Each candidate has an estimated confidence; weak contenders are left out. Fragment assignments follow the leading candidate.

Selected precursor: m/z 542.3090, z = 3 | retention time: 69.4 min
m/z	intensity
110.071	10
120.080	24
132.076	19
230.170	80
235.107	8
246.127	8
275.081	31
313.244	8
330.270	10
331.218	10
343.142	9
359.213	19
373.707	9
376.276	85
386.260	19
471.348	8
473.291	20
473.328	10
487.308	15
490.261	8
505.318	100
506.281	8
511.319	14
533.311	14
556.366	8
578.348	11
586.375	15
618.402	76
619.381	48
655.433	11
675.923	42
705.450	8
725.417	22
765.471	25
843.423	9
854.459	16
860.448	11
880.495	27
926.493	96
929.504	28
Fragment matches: y1 at 376.276 | y2 at 505.318 | y3 at 618.402 | y4 at 765.471 | y5 at 880.495 | y6 2+ at 619.381 | y7 2+ at 675.923 | b2 at 275.081 | b5 at 860.448 | y2-H2O at 487.308 | b5-NH3 at 843.423 | LK(tmt) internal at 471.348 | K(tmt)D internal at 473.291 | LK(tmt)D internal at 586.375 | Imm-F at 120.080 | whole tag at 230.170
ID: NC(cam)LK(tmt)DFIEK(tmt) (99%)
Molecular formula: C67[13C]8H123N15[15N]2O20S; Calculated monoisotopic mass: 1623.9060 Da; Error: -0.5 ppm; Cleavages seen: 7 of 8; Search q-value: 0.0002; Protein match: Complement factor B (CFB, A0ABI7YSR0); Protein positions: 291-299; Protein's organism: Felis catus

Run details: organism=Felis catus. Sample conditions: material: kidney medulla. Proteins were cut into peptides with trypsin. Data acquired on Orbitrap Fusion Lumos.